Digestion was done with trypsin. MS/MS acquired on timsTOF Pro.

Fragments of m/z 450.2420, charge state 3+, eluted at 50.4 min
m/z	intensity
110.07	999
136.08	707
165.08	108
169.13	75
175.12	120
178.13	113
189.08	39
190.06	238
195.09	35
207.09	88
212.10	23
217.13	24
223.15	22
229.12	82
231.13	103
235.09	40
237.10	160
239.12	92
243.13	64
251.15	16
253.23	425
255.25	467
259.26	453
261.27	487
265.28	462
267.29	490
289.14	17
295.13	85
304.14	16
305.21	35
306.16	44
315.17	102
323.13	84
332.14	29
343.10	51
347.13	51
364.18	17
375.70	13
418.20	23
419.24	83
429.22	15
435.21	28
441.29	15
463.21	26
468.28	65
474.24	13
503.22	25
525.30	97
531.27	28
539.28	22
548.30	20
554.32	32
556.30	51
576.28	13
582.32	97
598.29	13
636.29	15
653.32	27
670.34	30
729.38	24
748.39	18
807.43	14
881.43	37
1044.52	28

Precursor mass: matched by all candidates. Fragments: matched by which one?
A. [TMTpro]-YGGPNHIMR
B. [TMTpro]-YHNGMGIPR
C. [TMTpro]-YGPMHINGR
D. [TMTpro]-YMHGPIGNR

Answer: A ([TMTpro]-YGGPNHIMR). Count the b and y ions that match: 8 for A, 3 for B, 3 for C and 2 for D.

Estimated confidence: firm, 99%
Peak assignments: 306.16 = y2 +MR, 419.24 = y3 +I, 556.30 = y4 +H, 670.34 = y5 +N, 881.43 = y8 +GGP, 468.28 = b1 +[TMTpro]-Y, 525.30 = b2 +G, 582.32 = b3 +G, 289.14 = y2-NH3, 539.28 = y4-NH3, 653.32 = y5-NH3, 554.32 = a3, 212.10 = int. GGP, 110.07 = immonium H, 136.08 = immonium Y, 305.21 = whole tag